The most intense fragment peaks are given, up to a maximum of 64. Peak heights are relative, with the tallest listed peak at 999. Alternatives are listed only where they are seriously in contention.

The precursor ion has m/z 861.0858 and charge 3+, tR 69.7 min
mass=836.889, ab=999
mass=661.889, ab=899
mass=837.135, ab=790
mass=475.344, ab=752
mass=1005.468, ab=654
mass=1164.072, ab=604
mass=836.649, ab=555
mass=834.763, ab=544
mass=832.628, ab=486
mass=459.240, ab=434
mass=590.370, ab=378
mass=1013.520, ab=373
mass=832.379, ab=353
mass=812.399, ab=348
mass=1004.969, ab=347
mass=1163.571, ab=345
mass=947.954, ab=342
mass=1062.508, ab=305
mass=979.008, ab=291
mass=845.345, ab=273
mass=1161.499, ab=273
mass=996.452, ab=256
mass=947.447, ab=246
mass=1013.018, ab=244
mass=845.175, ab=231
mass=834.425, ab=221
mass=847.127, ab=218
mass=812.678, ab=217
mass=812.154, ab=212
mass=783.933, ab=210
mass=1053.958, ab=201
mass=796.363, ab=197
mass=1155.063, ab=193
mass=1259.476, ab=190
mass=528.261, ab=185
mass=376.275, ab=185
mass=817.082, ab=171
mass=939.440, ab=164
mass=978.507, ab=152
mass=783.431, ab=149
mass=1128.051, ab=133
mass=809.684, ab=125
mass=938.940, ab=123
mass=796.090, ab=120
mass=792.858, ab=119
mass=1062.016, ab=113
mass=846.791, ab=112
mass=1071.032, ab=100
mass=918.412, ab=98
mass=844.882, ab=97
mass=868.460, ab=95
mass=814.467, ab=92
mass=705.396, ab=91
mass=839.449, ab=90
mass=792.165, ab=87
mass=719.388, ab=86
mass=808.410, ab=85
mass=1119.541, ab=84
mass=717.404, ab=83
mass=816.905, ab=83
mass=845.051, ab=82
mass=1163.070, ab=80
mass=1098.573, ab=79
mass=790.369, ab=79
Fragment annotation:
376.275 → y1
475.344 → y2
590.370 → y3
705.396 → y4
868.460 → y5
661.889 → y7 2+
783.431 → y9 2+
978.507 → y12 2+
1062.016 → y13 2+
459.240 → b2
1259.476 → b8
1053.958 → b13 2+
717.404 → y8-H2O 2+
1013.018 → y13-H3PO4 2+
528.261 → b3-H3PO4
918.412 → b6-H3PO4
1161.499 → b8-H3PO4
808.410 → b10-H3PO4 2+
947.447 → b12-H3PO4 2+
1004.969 → b13-H3PO4 2+
783.933 → y9 2+ iso1
947.954 → b12-H3PO4 2+ iso1
979.008 → y12 2+ iso1
1005.468 → b13-H3PO4 2+ iso1
1013.520 → y13-H3PO4 2+ iso1
Match: [TMT6plex]-NDS[Phospho]FNENEPK[TMT6plex]YDDVK[TMT6plex] (very strong)
Modified residues: a TMT 6/10/11-plex tag on the N-terminus, phosphorylation on S3, a TMT 6/10/11-plex tag on K10 and a TMT 6/10/11-plex tag on K15
Chemical formula: C101[13C]12H173N23[15N]3O40P
Monoisotopic mass: 2580.2354 Da
Explained intensity: 43%
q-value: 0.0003
Observed mass: 2580.236 Da
Order not shown by the fragments: N1-D2, F4-E6, N7-E8, P9-K10

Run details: The sample originates from Plasmodium falciparum 3D7. The sample: strain: 3D7 DiCre PP7-HA:loxP; material: schizonts (saponin-lysed parasite pellet); medium: RPMI 1640 with Albumax II in human erythrocytes; extract: SMOAC phosphopeptide enrichment, basic reversed-phase fractionation; tmt channels: vehicle (DMSO) vs rapamycin-induced PP7 disruption, 5 each; fraction: fraction 4. Proteins were proteolysed with trypsin. Acquired on Orbitrap Eclipse with CID.